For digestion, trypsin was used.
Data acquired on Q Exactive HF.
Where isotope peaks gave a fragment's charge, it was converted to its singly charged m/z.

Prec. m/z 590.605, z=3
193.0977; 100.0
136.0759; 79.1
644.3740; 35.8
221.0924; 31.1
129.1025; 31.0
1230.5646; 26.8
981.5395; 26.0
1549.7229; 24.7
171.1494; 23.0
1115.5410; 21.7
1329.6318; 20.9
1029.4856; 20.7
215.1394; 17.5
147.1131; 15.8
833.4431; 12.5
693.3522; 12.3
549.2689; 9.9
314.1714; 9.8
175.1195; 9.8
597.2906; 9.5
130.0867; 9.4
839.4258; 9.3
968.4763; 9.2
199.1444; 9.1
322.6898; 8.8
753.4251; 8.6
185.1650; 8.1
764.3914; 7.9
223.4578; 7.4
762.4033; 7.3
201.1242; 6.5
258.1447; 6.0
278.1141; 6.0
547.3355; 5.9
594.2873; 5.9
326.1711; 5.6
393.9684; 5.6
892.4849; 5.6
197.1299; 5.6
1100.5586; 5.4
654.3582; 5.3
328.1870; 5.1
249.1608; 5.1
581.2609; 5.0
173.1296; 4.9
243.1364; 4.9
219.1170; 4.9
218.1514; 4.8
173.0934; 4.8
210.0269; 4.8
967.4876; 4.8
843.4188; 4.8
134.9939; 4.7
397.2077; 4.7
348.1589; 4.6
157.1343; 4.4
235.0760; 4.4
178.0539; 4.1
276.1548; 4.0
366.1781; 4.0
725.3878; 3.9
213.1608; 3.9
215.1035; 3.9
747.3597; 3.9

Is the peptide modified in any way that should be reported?
No.

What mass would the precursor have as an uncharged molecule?
Result 1768.793 Da; calc: (m/z − 1.00728) × 3.

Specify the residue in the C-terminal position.
K, lysine.

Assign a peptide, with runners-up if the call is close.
{"GYGYVDFENKSYAEK": "secure, 99%"}

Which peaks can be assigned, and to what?
y1-H2O (129.1025) | y1-NH3 (130.0867) | imm(Y) (136.0759) | y1 (147.1131) | a2 (193.0977) | int VD (215.1035) | b2 (221.0924) | y2-H2O (258.1447) | y2 (276.1548) | b3 (278.1141) | y9-H2O 2+ (549.2689) | y5 (597.2906) | y6 (725.3878) | y7 (839.4258) | y8 (968.4763) | y9 (1115.5410) | y10 (1230.5646) | y11 (1329.6318) | y13 (1549.7229)

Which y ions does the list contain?
y1, y2, y5, y6, y7, y8, y9, y10, y11 and y13.

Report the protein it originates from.
Nuclear localization sequence-binding protein (NSR1, P27476, Saccharomyces cerevisiae), residues 210 to 224.

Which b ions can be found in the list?
b2 and b3.